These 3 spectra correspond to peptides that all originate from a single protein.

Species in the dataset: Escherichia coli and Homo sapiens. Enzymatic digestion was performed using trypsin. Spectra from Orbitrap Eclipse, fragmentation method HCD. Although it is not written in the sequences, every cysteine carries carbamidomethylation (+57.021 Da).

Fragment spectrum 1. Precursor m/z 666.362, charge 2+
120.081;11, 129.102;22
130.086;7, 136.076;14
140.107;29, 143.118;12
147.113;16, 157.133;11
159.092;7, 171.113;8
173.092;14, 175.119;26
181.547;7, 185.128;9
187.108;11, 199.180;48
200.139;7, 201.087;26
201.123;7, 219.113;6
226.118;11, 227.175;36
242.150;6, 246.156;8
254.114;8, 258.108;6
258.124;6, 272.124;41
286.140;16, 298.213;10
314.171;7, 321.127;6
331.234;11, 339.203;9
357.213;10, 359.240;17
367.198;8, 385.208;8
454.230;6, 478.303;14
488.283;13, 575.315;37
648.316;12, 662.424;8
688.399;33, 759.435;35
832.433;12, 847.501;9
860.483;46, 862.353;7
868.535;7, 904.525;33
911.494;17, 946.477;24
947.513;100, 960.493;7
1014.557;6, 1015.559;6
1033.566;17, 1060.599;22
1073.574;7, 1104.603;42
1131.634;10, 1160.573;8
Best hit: EAALSTALSEK[+56.0262]R
Chance of being right: 90%
Explained peaks: 175.119 is y1; 359.240 is y2; 488.283 is y3; 575.315 is y4; 688.399 is y5; 759.435 is y6; 860.483 is y7; 947.513 is y8; 1060.599 is y9; 1131.634 is y10; 201.087 is b2; 272.124 is b3; 385.208 is b4; 254.114 is b3-H2O; 367.198 is b4-H2O; 454.230 is b5-H2O; 173.092 is a2; 357.213 is a4; 157.133 is internal AL-CO; 185.128 is internal AL; 201.123 is internal LS; 314.171 is internal EK[+56.0262]

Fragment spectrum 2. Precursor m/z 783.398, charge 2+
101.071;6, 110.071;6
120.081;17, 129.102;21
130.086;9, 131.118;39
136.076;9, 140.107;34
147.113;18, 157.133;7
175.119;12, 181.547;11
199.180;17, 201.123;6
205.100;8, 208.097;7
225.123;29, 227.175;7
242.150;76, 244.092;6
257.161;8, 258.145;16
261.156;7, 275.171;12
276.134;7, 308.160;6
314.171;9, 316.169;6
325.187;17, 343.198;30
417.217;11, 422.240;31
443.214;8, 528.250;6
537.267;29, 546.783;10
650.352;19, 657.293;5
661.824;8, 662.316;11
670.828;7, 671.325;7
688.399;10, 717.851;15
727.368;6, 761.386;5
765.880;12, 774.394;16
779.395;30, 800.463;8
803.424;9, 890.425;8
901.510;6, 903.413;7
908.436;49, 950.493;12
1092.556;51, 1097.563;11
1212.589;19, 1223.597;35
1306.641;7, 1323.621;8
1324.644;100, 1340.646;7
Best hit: LQTMK[+56.0262]EELDFQK
Chance of being right: 90%
Explained peaks: 147.113 is y1; 275.171 is y2; 422.240 is y3; 537.267 is y4; 650.352 is y5; 779.395 is y6; 908.436 is y7; 1092.556 is y8; 546.783 is y8++; 1223.597 is y9; 1324.644 is y10; 242.150 is b2; 343.198 is b3; 129.102 is y1-H2O; 130.086 is y1-NH3; 257.161 is y2-H2O; 258.145 is y2-NH3; 761.386 is y6-H2O; 890.425 is y7-H2O; 1306.641 is y10-H2O; 717.851 is y11-H2O++; 225.123 is b2-NH3; 325.187 is b3-H2O; 774.394 is parent-H2O++; 276.134 is internal FQ; 314.171 is internal K[+56.0262]E; 316.169 is internal MK[+56.0262]; 417.217 is internal TMK[+56.0262]; 443.214 is internal K[+56.0262]EE; 101.071 is immonium Q; 120.081 is immonium F

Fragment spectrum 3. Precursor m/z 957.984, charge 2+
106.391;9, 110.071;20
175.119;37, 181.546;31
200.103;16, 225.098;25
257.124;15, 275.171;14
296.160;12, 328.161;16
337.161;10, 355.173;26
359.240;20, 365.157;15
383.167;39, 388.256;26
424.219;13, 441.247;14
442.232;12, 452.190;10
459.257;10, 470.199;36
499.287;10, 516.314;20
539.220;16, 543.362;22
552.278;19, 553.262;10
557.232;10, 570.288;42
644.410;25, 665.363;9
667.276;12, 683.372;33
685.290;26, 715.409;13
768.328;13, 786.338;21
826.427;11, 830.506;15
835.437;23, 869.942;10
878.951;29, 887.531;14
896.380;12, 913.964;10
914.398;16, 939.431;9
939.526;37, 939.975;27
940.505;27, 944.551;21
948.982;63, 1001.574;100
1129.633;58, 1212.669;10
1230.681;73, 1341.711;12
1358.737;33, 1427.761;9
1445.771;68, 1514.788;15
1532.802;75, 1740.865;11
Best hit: ASSHSSQTQGGGSVTK[+56.0262]K[+56.0262]R
Chance of being right: 90%
Explained peaks: 175.119 is y1; 359.240 is y2; 543.362 is y3; 644.410 is y4; 830.506 is y6; 887.531 is y7; 944.551 is y8; 1001.574 is y9; 1129.633 is y10; 1230.681 is y11; 1358.737 is y12; 1445.771 is y13; 1532.802 is y14; 835.437 is y15++; 878.951 is y16++; 383.167 is b4; 470.199 is b5; 557.232 is b6; 685.290 is b7; 786.338 is b8; 914.398 is b9; 1740.865 is b17; 1212.669 is y11-H2O; 1341.711 is y12-NH3; 1427.761 is y13-H2O; 1514.788 is y14-H2O; 826.427 is y15-H2O++; 869.942 is y16-H2O++; 365.157 is b4-H2O; 452.190 is b5-H2O; 539.220 is b6-H2O; 667.276 is b7-H2O; 768.328 is b8-H2O; 896.380 is b9-H2O; 355.173 is a4; 948.982 is parent-H2O++; 225.098 is internal SH; 110.071 is immonium H

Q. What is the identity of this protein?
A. Prelamin-A/C (LMNA, P02545, Homo sapiens).

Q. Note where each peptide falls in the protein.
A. EAALSTALSEKR (145-156), LQTMKEELDFQK (197-208), ASSHSSQTQGGGSVTKKR (402-419).

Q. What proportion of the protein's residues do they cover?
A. 6% of the sequence (42 out of 664 residues).